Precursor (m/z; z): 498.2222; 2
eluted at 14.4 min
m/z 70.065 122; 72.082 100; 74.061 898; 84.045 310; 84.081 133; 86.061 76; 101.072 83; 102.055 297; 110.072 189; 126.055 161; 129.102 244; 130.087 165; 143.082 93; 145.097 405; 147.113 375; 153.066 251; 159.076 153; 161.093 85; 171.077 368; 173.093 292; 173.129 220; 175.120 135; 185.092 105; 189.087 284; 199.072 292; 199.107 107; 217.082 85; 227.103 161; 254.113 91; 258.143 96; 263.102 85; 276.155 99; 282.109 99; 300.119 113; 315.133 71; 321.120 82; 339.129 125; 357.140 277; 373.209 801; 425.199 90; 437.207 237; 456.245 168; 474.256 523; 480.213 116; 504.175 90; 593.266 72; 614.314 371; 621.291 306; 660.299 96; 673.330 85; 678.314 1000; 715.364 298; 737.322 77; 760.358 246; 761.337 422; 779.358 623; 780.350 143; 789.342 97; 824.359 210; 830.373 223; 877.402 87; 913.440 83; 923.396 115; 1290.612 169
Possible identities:
1. ESTGM(ox)TPEK [high]
Mods: oxidation on M5 | Theoretical neutral mass: 994.4277 Da | Explained intensity: 60% | Bond coverage: 7 of 8 | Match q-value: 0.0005 | Source protein: Melanocyte protein PMEL (PMEL, P40967) | Organism: Homo sapiens
Labelled peaks: 147.11 is y1, 276.16 is y2, 373.21 is y3, 474.26 is y4, 621.29 is y5, 678.31 is y6, 779.36 is y7, 217.08 is b2, 129.10 is y1-H2O, 130.09 is y1-NH3, 258.14 is y2-H2O, 456.25 is y4-H2O, 614.31 is y6-CH4SO, 660.30 is y6-H2O, 715.36 is y7-CH4SO, 199.07 is b2-H2O, 300.12 is b3-H2O, 357.14 is b4-H2O, 504.18 is b5-H2O, 102.06 is a1, 189.09 is a2, 159.08 is TG internal, 199.11 is TP internal, 227.10 is PE internal, 70.07 is immonium P, 74.06 is immonium T, 84.05 is immonium E-H2O, 84.08 is immonium K-NH3

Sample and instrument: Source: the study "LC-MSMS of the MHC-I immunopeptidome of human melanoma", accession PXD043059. Taxon: Homo sapiens. Sample details: extract: MHC class I immunoprecipitated peptides. Note that the peptides were measured with no protease digestion. Tandem mass spectra were obtained on orbitrap.